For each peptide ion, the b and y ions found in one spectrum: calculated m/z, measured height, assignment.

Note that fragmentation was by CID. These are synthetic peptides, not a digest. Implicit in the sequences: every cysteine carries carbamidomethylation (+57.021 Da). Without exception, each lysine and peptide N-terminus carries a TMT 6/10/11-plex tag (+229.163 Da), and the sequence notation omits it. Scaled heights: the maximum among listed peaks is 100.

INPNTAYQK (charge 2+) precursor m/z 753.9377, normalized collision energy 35
343.254 39 b1
376.276 29 y1
457.297 65 b2
477.266 1 y6(2+)
504.334 22 y2
525.793 3 y7(2+)
554.350 6 b3
582.814 4 y8(2+)
667.398 35 y3
668.393 23 b4
738.435 24 y4
769.441 9 b5
839.482 18 y5
840.478 25 b6
953.525 10 y6
1003.541 17 b7
1050.578 100 y7
1131.600 19 b8
1164.621 73 y8

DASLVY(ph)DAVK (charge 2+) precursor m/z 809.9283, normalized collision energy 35
345.197 32 b1
376.276 53 y1
416.234 18 b2
475.344 16 y2
502.257 1 y6(2+)
503.266 22 b3
546.381 100 y3
616.350 28 b4
661.408 11 y4
715.419 29 b5
904.438 21 y5
958.448 9 b6
1003.506 22 y6
1073.475 82 b7
1116.590 19 y7
1144.512 17 b8
1203.622 18 y8
1243.581 31 b9
1274.660 27 y9

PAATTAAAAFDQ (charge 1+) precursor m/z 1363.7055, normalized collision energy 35
398.260 5 b2
469.297 11 b3
570.345 13 b4
671.393 21 b5
742.430 43 b6
813.467 69 b7
884.504 75 b8
955.541 76 b9
1102.609 31 b10
1217.636 100 b11

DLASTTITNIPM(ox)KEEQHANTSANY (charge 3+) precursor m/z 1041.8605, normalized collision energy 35
345.197 17 b1
458.281 11 b2
529.318 28 b3
616.350 17 b4
669.284 6 y6
717.398 17 b5
740.321 11 y7
810.894 22 y12(2+)
818.446 33 b6
877.380 39 y8
931.530 78 b7
932.938 100 y14(2+)
989.481 33 y15(2+)
995.550 39 b14(2+)
1005.438 44 y9
1060.072 28 b15(2+)
1097.026 6 y17(2+)
1124.101 78 b16(2+)
1134.481 11 y10
1146.620 67 b9
1153.568 6 y18(2+)
1192.630 56 b17(2+)
1204.092 6 y19(2+)
1228.149 50 b18(2+)
1259.704 100 b10
1263.524 6 y11
1285.170 22 b19(2+)
1298.132 11 y21(2+)
1333.650 6 y22(2+)
1390.192 11 y23(2+)
1620.781 6 y12
1864.870 28 y14

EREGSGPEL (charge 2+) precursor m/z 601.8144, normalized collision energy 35
351.193 3 b4(2+)
358.197 5 y3
359.213 6 b1
394.709 4 b5(2+)
415.219 3 y4
422.712 6 y8(2+)
471.746 15 b7(2+)
502.251 1 y5
515.314 7 b2
536.267 100 b8(2+)
559.272 5 y6
644.357 3 b3
701.378 1 b4
788.410 2 b5
844.416 5 y8
845.431 8 b6

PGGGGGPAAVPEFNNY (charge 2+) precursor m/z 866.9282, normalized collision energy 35
410.167 2 y3
498.287 2 b4
555.309 2 b5
557.235 1 y4
612.330 2 b6
686.278 3 y5
709.383 1 b7
780.420 5 b8
783.331 82 y6
851.457 12 b9
882.399 11 y7
950.526 100 b10
953.436 4 y8
1047.578 1 b11
1121.526 2 y10
1176.621 3 b12
1235.569 2 y12
1323.689 2 b13

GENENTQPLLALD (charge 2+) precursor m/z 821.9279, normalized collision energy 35
318.166 8 y3
431.250 3 y4
641.387 67 y6
659.320 6 b4
769.445 14 y7
773.363 6 b5
874.410 8 b6
984.536 8 y9
1002.469 100 b7
1212.606 11 b9
1325.690 25 b10

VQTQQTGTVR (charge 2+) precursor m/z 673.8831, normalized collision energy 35
274.187 10 y2
329.239 32 b1
331.185 4 y6(2+)
432.257 14 y4
457.297 56 b2
509.767 2 y9(2+)
533.304 16 y5
558.345 38 b3
661.363 20 y6
686.403 28 b4
789.421 30 y7
814.462 24 b5
890.469 34 y8
915.510 20 b6
972.531 6 b7
1018.528 100 y9
1073.579 40 b8
1172.647 32 b9

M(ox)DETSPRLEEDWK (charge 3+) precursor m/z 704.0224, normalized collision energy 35
376.276 8 y1
377.206 3 b1
492.233 12 b2
531.758 5 b7(2+)
562.355 100 y2
621.275 26 b3
651.356 14 y8(2+)
652.821 11 b9(2+)
677.382 30 y3
717.343 7 b10(2+)
722.323 1 b4
745.396 63 y10(2+)
774.856 93 b11(2+)
806.425 15 y4
809.355 45 b5
867.896 14 b12(2+)
935.467 7 y5
1048.551 7 y6